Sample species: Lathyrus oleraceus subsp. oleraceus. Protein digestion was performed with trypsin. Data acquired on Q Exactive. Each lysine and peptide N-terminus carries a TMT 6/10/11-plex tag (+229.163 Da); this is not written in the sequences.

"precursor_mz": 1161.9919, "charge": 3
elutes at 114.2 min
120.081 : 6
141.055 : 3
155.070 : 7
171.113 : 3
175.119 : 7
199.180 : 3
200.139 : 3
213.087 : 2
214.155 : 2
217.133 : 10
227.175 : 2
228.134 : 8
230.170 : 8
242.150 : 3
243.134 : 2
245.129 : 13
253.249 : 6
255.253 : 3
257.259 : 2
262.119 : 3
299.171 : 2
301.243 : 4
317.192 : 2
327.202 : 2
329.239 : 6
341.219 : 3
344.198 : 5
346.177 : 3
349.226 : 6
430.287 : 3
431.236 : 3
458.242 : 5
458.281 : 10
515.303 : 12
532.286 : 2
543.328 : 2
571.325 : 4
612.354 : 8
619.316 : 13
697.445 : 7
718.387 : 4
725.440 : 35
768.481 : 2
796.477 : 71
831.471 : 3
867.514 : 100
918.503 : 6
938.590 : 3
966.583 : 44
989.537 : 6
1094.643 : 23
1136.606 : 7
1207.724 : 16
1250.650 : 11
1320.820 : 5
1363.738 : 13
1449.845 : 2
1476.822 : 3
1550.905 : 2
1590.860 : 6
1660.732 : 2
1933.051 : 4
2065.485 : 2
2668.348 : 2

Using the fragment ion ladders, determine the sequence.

For precursor m/z 1161.9919 and charge 3+: neutral mass 3482.954 Da.

The y ions, taken from the C-terminus, build up from water plus a proton (19.018):
y1 175.119: +156.101 = R
y3 317.192: +142.073 = possibly A + A
y4 431.236: +114.044 = N
y5 532.286: +101.050 = T
y6 619.316: +87.030 = S
y7 718.387: +99.071 = V
y8 831.471: +113.084 = L/I
y9 918.503: +87.032 = S
y10 989.537: +71.034 = A
y11 1136.606: +147.069 = F
y12 1250.650: +114.044 = N
y13 1363.738: +113.088 = L/I
y14 1476.822: +113.084 = L/I
y15 1590.860: +114.038 = N
What remains between the final y ion and the whole peptide (MH+)? 1893.10 = a gap, left open

Stepping through the b ions from the N-terminus, beginning from a proton (1.007):
b1 329.239: +328.232 = V with the terminal +229.16
b2 458.281: +129.042 = E
b3 515.303: +57.022 = G
b4 612.354: +97.051 = P
b5 725.440: +113.086 = L/I
b6 796.477: +71.037 = A
b7 867.514: +71.037 = A
b8 966.583: +99.069 = V
b9 1094.643: +128.060 = Q
b10 1207.724: +113.081 = L/I
b11 1320.820: +113.096 = L/I
b12 1449.845: +129.025 = E
b13 1550.905: +101.060 = T

From b 1550.905, y 1590.860 and the neutral mass: 343.20 = a gap, left open

Sequence with mass gaps: VEGPLAAVQLLET<343.20>NLLNFASLVSTN<142.073>R. Leu and Ile weigh the same, so both are written L.

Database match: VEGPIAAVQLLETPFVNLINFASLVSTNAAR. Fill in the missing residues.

The gap of 343.20 is PFV, calculated 343.190.
The gap of 142.073 is AA, calculated 142.074.
The peptide's calculated mass is 3482.934 Da.

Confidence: secure, 99%
Explained peaks: 120.081 = imm. F; 171.113 = int(AV); 175.119 = y1; 199.180 = int(LL-CO); 200.139 = int(VQ-CO); 214.155 = int(QL-CO); 217.133 = int(PF-CO); 227.175 = int(LL); 228.134 = int(VQ); 230.170 = tag ion; 242.150 = int(QL); 243.134 = int(LE); 245.129 = int(PF); 262.119 = int(NF); 299.171 = int(AVQ); 301.243 = a1; 317.192 = y3; 327.202 = int(VNL); 329.239 = b1; 341.219 = int(VQL); 344.198 = int(PFV); 346.177 = int(TPF); 430.287 = a2; 431.236 = y4; 458.242 = int(PFVN); 458.281 = b2; 515.303 = b3; 532.286 = y5; 571.325 = int(PFVNL); 612.354 = b4; 619.316 = y6; 697.445 = a5; 718.387 = y7; 725.440 = b5; 768.481 = a6; 796.477 = b6; 831.471 = y8; 867.514 = b7; 918.503 = y9; 938.590 = a8; 966.583 = b8; 989.537 = y10; 1094.643 = b9; 1136.606 = y11; 1207.724 = b10; 1250.650 = y12; 1320.820 = b11; 1363.738 = y13; 1449.845 = b12; 1476.822 = y14; 1550.905 = b13; 1590.860 = y15